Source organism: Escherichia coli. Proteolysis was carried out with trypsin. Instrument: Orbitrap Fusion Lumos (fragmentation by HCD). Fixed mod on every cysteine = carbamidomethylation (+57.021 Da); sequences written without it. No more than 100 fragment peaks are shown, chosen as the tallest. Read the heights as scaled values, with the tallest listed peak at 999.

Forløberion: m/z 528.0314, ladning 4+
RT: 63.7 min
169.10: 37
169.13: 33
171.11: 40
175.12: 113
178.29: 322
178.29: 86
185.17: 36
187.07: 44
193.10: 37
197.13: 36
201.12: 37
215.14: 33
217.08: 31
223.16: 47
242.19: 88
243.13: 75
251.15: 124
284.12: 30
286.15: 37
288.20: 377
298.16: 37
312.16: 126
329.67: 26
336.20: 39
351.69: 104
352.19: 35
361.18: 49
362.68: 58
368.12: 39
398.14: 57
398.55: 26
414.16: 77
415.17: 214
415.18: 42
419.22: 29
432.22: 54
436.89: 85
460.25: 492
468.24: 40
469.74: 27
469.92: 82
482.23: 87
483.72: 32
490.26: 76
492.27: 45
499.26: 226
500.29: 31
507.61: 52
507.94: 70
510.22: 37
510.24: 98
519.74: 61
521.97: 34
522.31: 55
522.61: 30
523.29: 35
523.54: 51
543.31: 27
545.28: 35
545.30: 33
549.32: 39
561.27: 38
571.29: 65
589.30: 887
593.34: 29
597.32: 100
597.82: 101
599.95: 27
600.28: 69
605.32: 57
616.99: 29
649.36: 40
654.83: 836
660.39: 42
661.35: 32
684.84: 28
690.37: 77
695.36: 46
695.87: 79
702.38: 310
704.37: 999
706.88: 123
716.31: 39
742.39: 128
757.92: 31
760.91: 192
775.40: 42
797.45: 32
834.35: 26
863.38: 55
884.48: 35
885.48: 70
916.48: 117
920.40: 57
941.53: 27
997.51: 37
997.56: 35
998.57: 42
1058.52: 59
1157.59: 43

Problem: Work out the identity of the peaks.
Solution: 169.10 [internal AP] | 169.13 [internal PV-CO] | 175.12 [y1] | 187.07 [internal DA] | 197.13 [internal PV] | 215.14 [internal IE-CO] | 223.16 [a2] | 243.13 [internal IE] | 251.15 [b2] | 286.15 [y5-H2O^2] | 288.20 [y2] | 312.16 [internal PVD] | 351.69 [y6^2] | 398.55 [b11^3] | 415.18 [internal IEGD] | 436.89 [b12^3] | 460.25 [y4] | 469.92 [b13^3] | 490.26 [b9-H2O^2] | 499.26 [b9^2] | 507.61 [b14^3] | 507.94 [b14^3 13C] | 571.29 [y5-H2O] | 589.30 [y5] | 597.32 [b11^2] | 597.82 [b11^2 13C] | 600.28 [b5] | 654.83 [b12^2] | 695.36 [b13-H2O^2] | 702.38 [y6] | 704.37 [b13^2] | 760.91 [b14^2] | 916.48 [y8] | 997.51 [b9]

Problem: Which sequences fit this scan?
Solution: HIDAYKAPTPVDVIEGDIR
Probability correct: 0.99

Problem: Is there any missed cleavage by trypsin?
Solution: No cut occurred after K6, so the count is 1.

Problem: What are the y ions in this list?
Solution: y1, y2, y4, y5, y6 and y8.